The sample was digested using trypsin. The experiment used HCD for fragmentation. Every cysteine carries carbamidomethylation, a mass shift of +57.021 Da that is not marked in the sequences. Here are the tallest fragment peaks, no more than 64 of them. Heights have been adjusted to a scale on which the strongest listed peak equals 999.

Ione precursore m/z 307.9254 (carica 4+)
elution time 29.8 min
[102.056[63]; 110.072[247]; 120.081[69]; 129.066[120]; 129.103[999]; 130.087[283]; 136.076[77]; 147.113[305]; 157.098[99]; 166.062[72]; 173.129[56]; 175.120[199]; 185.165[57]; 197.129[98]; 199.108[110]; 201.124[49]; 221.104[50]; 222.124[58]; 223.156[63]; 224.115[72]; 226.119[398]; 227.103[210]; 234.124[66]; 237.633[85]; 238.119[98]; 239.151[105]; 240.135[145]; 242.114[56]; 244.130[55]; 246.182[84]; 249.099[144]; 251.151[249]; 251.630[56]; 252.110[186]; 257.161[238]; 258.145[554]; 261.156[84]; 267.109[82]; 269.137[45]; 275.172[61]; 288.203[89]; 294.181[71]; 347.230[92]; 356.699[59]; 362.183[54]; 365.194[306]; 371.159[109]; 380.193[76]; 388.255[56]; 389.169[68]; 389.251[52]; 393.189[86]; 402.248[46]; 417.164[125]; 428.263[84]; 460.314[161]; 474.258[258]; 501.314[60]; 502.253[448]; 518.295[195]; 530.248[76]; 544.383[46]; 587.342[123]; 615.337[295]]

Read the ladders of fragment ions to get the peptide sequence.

The neutral mass calculated from the precursor m/z 307.9254 and charge 4+ is 1227.672 Da.

y fragments, read from the C-terminus, starting with one water and one proton (19.018):
y1 147.113: +128.095 = K
y2 275.172: +128.059 = Q
y3 388.255: +113.083 = L/I
Subtract the last y ion from the whole peptide (MH+): 840.42 = a gap, not read here

b-ion series, N-terminus onward, starting at 1.007 (a proton):
b2 251.151: +250.144 = a gap that may be H + L/I (this step gives no order)
b3 365.194: +114.043 = N
b4 502.253: +137.059 = H
b5 615.337: +113.084 = L/I

From b 615.337, y 388.255 and the neutral mass: 226.10 = a gap that may be E + P (this step gives no order)

The steps fix <gap 250.144>NHL<gap 226.10>LQK, where a mass stands for residues that they leave open. Leu and Ile weigh the same, so both are written L.

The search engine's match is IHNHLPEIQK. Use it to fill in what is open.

IH weighs 250.143, for the gap of 250.144.
PE weighs 226.095, for the gap of 226.10.
The whole peptide comes to 1227.672 Da, against 1227.672 measured.

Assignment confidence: 0.99
What each peak is:
imm(E) 102.056
imm(H) 110.072
y1-H2O 129.103
y1-NH3 130.087
y1 147.113
a2 223.156
b2 251.151
b4++ 251.630
y2-H2O 257.161
y2-NH3 258.145
y2 275.172
b6++ 356.699
b3 365.194
y3 388.255
int HNH 389.169
a4 474.258
b4 502.253
a5 587.342
b5 615.337